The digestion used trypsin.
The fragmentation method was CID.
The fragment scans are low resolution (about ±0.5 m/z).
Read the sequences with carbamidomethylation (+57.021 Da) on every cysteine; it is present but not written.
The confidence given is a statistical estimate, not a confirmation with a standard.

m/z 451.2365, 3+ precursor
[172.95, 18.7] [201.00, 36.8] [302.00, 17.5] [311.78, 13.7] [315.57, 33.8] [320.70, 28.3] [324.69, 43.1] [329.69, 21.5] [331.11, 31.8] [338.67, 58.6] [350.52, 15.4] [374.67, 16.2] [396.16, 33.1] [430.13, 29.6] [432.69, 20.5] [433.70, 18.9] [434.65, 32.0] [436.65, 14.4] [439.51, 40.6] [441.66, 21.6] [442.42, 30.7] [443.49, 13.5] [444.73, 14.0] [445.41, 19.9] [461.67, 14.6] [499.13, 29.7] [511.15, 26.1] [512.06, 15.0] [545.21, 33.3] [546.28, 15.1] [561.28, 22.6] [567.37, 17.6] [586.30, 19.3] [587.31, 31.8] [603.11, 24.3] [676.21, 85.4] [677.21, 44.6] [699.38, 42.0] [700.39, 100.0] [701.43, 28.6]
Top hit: KLTDSMDMVLAK
Conf.: 0.99
PTMs: none; Chemical formula: C57H102N14O19S2; Theoretical neutral mass: 1350.6887 Da; Precursor mass error: -0.8 ppm; Share of listed intensity explained: 35%; Cleavages seen: 4 of 11; Precursor neutral mass: 1350.688 Da; Order not fixed by the main ion series: K1-S5, M6-D7, L10-K12
Peak identities: 331.11 [y3], 561.28 [y5], 545.21 [b5], 396.16 [b7²⁺], 461.67 [b8²⁺], 511.15 [b9²⁺], 329.69 [b6-H2O²⁺ or y6-H2O²⁺], 338.67 [b6²⁺ or y6²⁺], 430.13 [y4 or a4], 603.11 [b11²⁺ or y11-H2O²⁺], 676.21 [b6 or y6], 445.41 [precursor-H2O³⁺], 546.28 [b5 13C]